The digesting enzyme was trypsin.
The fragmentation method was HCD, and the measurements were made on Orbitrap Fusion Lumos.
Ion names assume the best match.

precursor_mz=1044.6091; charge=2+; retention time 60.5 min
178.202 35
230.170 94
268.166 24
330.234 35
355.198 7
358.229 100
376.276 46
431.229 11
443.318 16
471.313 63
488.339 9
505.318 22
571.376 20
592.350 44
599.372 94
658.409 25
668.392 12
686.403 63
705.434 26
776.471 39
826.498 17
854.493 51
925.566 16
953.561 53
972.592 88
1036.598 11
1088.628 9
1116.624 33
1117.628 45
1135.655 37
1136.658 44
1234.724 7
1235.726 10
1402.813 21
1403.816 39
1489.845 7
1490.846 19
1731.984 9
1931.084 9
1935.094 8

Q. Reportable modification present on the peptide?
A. Yep: a TMT 6/10/11-plex tag on the N-terminus and a TMT 6/10/11-plex tag on K15.

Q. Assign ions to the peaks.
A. [(230.170, "whole tag"), (268.166, "PAV internal"), (330.234, "a1"), (355.198, "SPAV internal"), (358.229, "b1"), (376.276, "y1"), (431.229, "PAVY internal"), (443.318, "a2"), (471.313, "b2"), (505.318, "y2"), (571.376, "a3"), (592.350, "y3"), (599.372, "b3"), (658.409, "a4"), (668.392, "b4-H2O"), (686.403, "b4"), (705.434, "y4"), (776.471, "y5"), (826.498, "a6"), (854.493, "b6"), (925.566, "a7"), (953.561, "b7"), (972.592, "y7"), (1088.628, "a8"), (1116.624, "b8"), (1117.628, "b8 isotope"), (1135.655, "y8"), (1136.658, "y8 isotope"), (1234.724, "y9"), (1235.726, "y9 isotope"), (1402.813, "y11"), (1489.845, "y12")]

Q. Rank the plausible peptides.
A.
- (tmt)-QLQSPAVYPVALSEK(tmt) - firm

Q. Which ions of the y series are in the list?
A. y1, y2, y3, y4, y5, y7, y8, y9, y11 and y12.

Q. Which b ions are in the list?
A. b1, b2, b3, b4, b6, b7 and b8.

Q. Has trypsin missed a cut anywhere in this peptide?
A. No missed sites.